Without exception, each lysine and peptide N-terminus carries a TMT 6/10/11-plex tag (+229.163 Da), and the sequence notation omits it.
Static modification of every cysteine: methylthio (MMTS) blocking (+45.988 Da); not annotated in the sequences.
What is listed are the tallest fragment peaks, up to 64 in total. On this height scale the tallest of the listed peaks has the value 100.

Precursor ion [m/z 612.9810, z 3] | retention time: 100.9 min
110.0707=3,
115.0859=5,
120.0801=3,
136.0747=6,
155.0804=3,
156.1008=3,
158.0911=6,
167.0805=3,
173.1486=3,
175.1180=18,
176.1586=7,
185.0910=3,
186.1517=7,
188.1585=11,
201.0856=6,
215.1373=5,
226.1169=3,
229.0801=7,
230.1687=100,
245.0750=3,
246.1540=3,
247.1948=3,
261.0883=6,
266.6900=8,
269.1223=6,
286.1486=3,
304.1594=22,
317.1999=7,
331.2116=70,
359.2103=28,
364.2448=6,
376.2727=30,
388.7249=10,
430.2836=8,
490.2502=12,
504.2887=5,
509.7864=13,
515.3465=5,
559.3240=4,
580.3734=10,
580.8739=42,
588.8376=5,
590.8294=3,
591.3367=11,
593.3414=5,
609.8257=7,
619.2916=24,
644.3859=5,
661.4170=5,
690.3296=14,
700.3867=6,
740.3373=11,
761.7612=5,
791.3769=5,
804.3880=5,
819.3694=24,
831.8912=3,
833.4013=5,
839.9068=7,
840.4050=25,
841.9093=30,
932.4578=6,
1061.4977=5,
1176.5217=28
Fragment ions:
376.2727	y1
266.6900	y2^2
661.4170	y3
331.2116	y3^2
388.7249	y4^2
509.7864	y6^2
609.8257	y8^2
359.2103	b1
490.2502	b2
619.2916	b3
690.3296	b4
819.3694	b5
932.4578	b6
1061.4977	b7
1176.5217	b8
515.3465	y2-17
644.3859	y3-17
791.3769	a5
230.1687	tag ion
Hits:
1. EMEAELEDERK (99%)
Intensity explained: 53% | Bonds covered: 10 of 10 | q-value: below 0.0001 | Neutral mass: 1835.921 Da | Residues whose order the peaks leave open: none

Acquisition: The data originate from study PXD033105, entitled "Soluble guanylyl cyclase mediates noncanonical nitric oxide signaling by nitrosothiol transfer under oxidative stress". Species in the dataset: Mus musculus and Rattus norvegicus. The digest was prepared with trypsin. MS used: Q Exactive HF.